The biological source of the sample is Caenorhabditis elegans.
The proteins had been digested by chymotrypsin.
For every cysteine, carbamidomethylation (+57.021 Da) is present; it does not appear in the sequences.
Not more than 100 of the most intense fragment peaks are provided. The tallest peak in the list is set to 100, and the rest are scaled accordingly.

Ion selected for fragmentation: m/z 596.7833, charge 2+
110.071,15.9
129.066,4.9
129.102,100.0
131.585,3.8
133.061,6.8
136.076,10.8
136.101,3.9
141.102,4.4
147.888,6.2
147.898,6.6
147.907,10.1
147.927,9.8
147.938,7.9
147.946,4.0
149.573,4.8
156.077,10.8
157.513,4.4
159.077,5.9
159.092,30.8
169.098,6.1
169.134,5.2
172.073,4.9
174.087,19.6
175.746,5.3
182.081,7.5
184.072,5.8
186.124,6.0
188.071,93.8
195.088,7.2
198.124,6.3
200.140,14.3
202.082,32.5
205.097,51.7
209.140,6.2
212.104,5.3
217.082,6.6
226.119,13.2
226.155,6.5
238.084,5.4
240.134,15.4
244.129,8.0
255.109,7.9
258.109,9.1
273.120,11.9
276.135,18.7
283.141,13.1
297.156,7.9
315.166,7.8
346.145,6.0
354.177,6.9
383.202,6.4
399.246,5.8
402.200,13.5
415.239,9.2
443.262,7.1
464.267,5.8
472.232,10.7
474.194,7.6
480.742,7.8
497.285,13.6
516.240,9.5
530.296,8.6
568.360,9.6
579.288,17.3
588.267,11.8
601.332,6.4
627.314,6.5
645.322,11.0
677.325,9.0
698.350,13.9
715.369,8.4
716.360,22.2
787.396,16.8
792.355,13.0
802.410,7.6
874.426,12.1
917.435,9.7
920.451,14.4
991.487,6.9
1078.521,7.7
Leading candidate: NSAKDKASDAW
Match confidence: very high, 99%
Modified residues: none | Molecular formula: C50H77N15O19 | Mass error: +0.0 ppm | Protein: Plant Late Embryo Abundant (LEA) related (lea-1, H2FLL1) | Precursor neutral mass: 1191.552 Da
Annotation: 205.097 is y1, 276.135 is y2, 677.325 is y6, 792.355 is y7, 920.451 is y8, 991.487 is y9, 1078.521 is y10, 202.082 is b2, 273.120 is b3, 516.240 is b5, 715.369 is b7, 802.410 is b8, 917.435 is b9, 184.072 is b2-H2O, 255.109 is b3-H2O, 383.202 is b4-H2O, 627.314 is b6-NH3, 698.350 is b7-NH3, 174.087 is a2, 588.267 is parent-NH3^2+, 315.166 is int. AKD, 402.200 is int. SAKD, 443.262 is int. AKDK, 159.092 is immonium W